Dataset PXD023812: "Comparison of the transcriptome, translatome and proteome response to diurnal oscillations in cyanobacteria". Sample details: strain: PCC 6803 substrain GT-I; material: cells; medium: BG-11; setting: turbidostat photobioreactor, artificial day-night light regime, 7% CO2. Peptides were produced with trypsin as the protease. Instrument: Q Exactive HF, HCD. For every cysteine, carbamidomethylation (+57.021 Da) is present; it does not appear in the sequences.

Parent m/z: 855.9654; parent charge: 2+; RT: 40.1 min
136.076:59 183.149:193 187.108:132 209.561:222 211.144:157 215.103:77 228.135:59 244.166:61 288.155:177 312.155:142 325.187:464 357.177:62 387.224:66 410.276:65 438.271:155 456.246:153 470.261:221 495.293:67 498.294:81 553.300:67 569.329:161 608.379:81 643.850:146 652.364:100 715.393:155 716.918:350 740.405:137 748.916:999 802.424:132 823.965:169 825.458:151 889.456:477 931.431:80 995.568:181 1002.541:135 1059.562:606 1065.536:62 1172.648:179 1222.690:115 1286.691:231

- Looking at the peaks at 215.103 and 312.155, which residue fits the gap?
  The residue matching the gap of 97.052 is proline (P), residue mass 97.053.

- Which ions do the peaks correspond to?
  748.916 y14++ | 1059.562 y10 | 889.456 y8 | 325.187 internal PIN | 716.918 y14-CH4SO++ | 1286.691 y12 | 183.149 internal PI-CO | 995.568 y10-CH4SO | 1172.648 y11 | 288.155 internal ISS | 823.965 parent-CH4SO++ | 211.144 internal PI | 438.271 internal PINL | 715.393 y6 | 825.458 y8-CH4SO | 643.850 y12++ | 312.155 b3 | 740.405 y14-NH3++ | 1002.541 y9 | 802.424 y7 | 187.108 a2 | 1222.690 y12-CH4SO | 652.364 b6 | 608.379 internal PINLGI | 215.103 b2 | 495.293 internal PINLG | 244.166 y2 | 228.135 internal IN

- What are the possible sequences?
  1) DVPINLGISSPM[+15.9949]ARPK (99%)